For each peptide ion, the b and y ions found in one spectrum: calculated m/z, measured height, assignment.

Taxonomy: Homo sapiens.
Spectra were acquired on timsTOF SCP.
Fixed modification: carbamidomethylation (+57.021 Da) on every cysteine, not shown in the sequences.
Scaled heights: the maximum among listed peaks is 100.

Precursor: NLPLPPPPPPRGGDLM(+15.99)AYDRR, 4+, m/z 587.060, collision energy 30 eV
228.134(34) = b2
325.187(83) = b3
331.220(71) = y2
438.271(37) = b4
470.737(93) = y7++
663.323(30) = y11++
680.347(55) = y5
808.902(100) = y14++
857.428(41) = y15++

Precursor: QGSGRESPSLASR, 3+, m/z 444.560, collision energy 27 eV
333.188(14) = y3
443.704(55) = b9++
446.272(35) = y4
501.770(37) = y9++
533.304(31) = y5
573.797(42) = y11++
602.307(100) = y12++
615.284(4) = b6
630.357(17) = y6
717.389(30) = y7
846.432(18) = y8

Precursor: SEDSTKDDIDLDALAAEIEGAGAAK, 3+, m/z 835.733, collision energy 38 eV
417.246(26) = y5
419.141(58) = b4
458.740(100) = y10++
474.267(74) = y6
550.801(83) = y12++
603.310(38) = y7
610.270(45) = b11++
648.284(16) = b6
667.783(30) = b12++
703.302(64) = b13++
716.394(38) = y8
759.844(87) = b14++
795.362(47) = b15++
830.881(31) = b16++
845.436(49) = y9
878.337(28) = b8
916.473(29) = y10
987.511(49) = y11
991.421(46) = b9
1106.448(52) = b10

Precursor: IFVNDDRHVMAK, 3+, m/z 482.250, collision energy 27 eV
218.150(16) = y2
261.160(9) = b2
349.190(56) = y3
371.213(19) = y6++
428.727(30) = y7++
448.259(15) = y4
486.240(21) = y8++
499.246(25) = b8++
543.261(71) = y9++
585.318(18) = y5
589.298(12) = b5
592.796(100) = y10++
666.330(89) = y11++
741.419(5) = y6
856.446(24) = y7
971.473(20) = y8
1085.516(16) = y9
1184.584(5) = y10

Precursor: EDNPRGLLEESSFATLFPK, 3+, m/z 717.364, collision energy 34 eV
359.120(60) = b3
391.234(55) = y3
577.278(55) = b10++
605.366(63) = y5
620.794(73) = b11++
676.403(59) = y6
773.363(62) = b14++
782.379(15) = b7
823.471(34) = y7
895.463(32) = b8
896.486(61) = y16++
953.507(100) = y17++
997.535(73) = y9
1024.506(23) = b9
1126.578(7) = y10
1255.620(72) = y11

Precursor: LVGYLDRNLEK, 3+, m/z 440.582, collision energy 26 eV
276.155(48) = y2
330.195(100) = y5++
387.709(41) = y6++
389.239(35) = y3
433.245(46) = b4
444.251(64) = y7++
503.282(68) = y4
525.783(89) = y8++
554.293(96) = y9++
603.828(39) = y10++
659.383(48) = y5
774.410(32) = y6
887.495(43) = y7
1107.579(44) = y9

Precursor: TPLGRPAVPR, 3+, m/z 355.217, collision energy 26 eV
270.169(38) = y5++
272.172(40) = y2
348.219(64) = y6++
376.730(60) = y7++
433.272(100) = y8++
442.277(34) = y4
481.798(57) = y9++
539.330(48) = y5
752.453(29) = y7

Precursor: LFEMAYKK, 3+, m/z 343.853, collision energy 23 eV
261.160(33) = b2
275.208(100) = y2
385.199(48) = y6++
438.271(44) = y3
458.733(52) = y7++
509.308(73) = y4
640.349(53) = y5
769.391(36) = y6

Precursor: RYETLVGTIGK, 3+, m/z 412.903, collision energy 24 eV
449.214(100) = b3
475.287(89) = y5
550.262(62) = b4
574.356(55) = y6
663.346(22) = b5

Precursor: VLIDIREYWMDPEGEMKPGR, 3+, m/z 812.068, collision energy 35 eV
329.193(83) = y3
387.700(100) = y7++
500.748(74) = y9++
558.261(59) = y10++
588.329(67) = y5
594.824(96) = b9++
717.371(48) = y6
1054.980(77) = y17++
1111.522(92) = y18++
1188.641(39) = b9

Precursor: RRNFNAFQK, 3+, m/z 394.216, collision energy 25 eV
313.210(35) = b2
344.686(100) = b5++
380.204(51) = b6++
422.240(35) = y3
453.738(48) = b7++
517.768(49) = b8++
574.321(17) = b4
688.364(39) = b5
759.401(41) = b6
906.469(40) = b7